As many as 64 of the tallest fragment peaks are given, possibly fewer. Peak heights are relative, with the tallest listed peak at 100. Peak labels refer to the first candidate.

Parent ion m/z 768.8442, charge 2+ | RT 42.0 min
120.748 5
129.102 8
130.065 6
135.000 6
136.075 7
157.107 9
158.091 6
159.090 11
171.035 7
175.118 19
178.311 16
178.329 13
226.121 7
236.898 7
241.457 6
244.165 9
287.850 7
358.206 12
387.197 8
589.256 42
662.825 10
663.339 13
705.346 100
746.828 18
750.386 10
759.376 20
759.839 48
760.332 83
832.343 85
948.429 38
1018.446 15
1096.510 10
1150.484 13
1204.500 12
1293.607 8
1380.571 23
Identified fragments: {"y_1": 175.118, "y_5": 705.346, "y_7": 948.429, "y_9": 1150.484, "y_11": 1380.571, "b_3": 387.197, "b_5": 589.256, "b_7": 832.343, "b_9": 1204.500, "y_1-H2O": 157.107, "y_1-NH3": 158.091, "parent-H2O(2+)": 759.839, "parent-NH3(2+)": 760.332, "imm. W": 159.090}
Proposed sequence: RTESDQDWWTGR 99%
Modifications: none
Elemental formula: C65H93N21O23
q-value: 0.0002
Measured neutral mass: 1535.674 Da

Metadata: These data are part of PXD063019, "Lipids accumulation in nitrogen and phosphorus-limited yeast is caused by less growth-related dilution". The study covers Yarrowia lipolytica and Rhodotorula toruloides. Conditions of this sample: strain: IFO0880; material: cells; method: label-free data-dependent acquisition, Orbitrap Fusion Lumos. The digesting enzyme was trypsin. How were the ions fragmented? By HCD.